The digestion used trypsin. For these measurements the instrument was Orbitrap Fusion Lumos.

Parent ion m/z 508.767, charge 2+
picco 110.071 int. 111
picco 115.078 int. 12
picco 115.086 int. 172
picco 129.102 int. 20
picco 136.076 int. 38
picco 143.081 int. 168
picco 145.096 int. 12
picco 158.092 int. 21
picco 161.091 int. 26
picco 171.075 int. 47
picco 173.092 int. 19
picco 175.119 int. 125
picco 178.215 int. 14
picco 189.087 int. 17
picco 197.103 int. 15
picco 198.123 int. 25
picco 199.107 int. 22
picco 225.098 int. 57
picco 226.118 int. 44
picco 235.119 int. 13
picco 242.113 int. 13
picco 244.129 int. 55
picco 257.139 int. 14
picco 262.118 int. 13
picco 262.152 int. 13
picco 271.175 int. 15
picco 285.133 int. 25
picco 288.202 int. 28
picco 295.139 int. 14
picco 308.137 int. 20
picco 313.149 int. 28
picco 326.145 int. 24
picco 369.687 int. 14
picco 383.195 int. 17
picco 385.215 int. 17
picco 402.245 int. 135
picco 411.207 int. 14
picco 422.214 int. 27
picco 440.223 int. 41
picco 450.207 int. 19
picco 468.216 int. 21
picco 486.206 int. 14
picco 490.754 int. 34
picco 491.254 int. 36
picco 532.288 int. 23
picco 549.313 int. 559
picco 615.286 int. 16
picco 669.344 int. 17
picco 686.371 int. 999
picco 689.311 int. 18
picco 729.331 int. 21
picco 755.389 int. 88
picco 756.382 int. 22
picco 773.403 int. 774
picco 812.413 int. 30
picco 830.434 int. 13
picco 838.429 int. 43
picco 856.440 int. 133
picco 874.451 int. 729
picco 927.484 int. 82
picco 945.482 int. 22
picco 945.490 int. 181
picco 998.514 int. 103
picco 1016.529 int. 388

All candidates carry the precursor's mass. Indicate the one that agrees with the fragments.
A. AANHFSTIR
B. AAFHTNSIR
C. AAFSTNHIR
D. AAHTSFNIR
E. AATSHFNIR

Answer: E
For the b and y ions, the match counts are 6 for A, 6 for B, 6 for C, 10 for D and 13 for E.

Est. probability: 99%
Fragment assignments:
imm H	110.071
a2	115.086
b2	143.081
internal AT-CO	145.096
y1-NH3	158.092
internal TS-CO	161.091
internal TS-H2O	171.075
internal AT	173.092
y1	175.119
internal TS	189.087
internal SH-CO	197.103
internal SH	225.098
b3-H2O	226.118
b3	244.129
internal HF-CO	257.139
internal FN	262.118
y2-NH3	271.175
internal HF	285.133
y2	288.202
internal TSH-H2O	308.137
b4-H2O	313.149
internal TSH	326.145
y3-NH3	385.215
y3	402.245
a5	440.223
b5-H2O	450.207
b5	468.216
internal SHFN	486.206
y4-NH3	532.288
y4	549.313
b6	615.286
y5-NH3	669.344
y5	686.371
b7	729.331
y6-H2O	755.389
y6-NH3	756.382
y6	773.403
y7-H2O	856.440
y7	874.451
y8-H2O	927.484
y8	945.490
prec	1016.529